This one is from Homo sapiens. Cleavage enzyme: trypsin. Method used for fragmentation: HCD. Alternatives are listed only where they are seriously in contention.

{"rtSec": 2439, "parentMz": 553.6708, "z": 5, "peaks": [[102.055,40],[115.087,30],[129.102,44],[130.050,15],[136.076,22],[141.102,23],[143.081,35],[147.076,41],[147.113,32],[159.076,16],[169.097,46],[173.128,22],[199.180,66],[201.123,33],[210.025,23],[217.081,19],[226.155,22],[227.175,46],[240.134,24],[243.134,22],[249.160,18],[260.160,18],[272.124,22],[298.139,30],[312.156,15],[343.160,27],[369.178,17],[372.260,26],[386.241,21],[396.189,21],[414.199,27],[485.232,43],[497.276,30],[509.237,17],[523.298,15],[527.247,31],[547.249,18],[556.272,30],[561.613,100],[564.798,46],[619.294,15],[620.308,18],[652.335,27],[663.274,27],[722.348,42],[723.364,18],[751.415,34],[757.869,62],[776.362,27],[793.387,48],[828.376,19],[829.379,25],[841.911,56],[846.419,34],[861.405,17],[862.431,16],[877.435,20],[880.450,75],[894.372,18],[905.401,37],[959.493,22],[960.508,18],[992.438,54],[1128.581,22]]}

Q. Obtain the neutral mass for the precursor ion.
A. It is 2763.318 Da, since (m/z − 1.00728) × 5 gives that value.

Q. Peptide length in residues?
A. Peptide length = 29 residues.

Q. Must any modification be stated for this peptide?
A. No, there is none to report.

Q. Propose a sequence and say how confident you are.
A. AAEAAAAPAESAAPAAGEEPSKEEGEPKK
Confidence in the match: near certain, 99%
Other contenders: -

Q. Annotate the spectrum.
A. immonium E = 102.06 | a2 = 115.09 | y1-H2O = 129.10 | b2 = 143.08 | y1 = 147.11 | internal AAP = 240.13 | b3 = 272.12 | internal PAE = 298.14 | b4 = 343.16 | internal APAE = 369.18 | y3 = 372.26 | b5-H2O = 396.19 | b5 = 414.20 | b6 = 485.23 | internal PAESAA = 527.25 | b7 = 556.27 | y16³⁺ = 561.61 | y10²⁺ = 564.80 | y11-H2O²⁺ = 620.31 | y13²⁺ = 722.35 | y14²⁺ = 757.87 | y15²⁺ = 793.39 | y16²⁺ = 841.91 | y17²⁺ = 877.44 | y10 = 1128.58
Likely interfering peptide: LLEVEHPAAK (2+), giving b2 = 227.18 | y4 = 386.24 | y5 = 523.30 | y8 = 880.45 | b9 = 960.51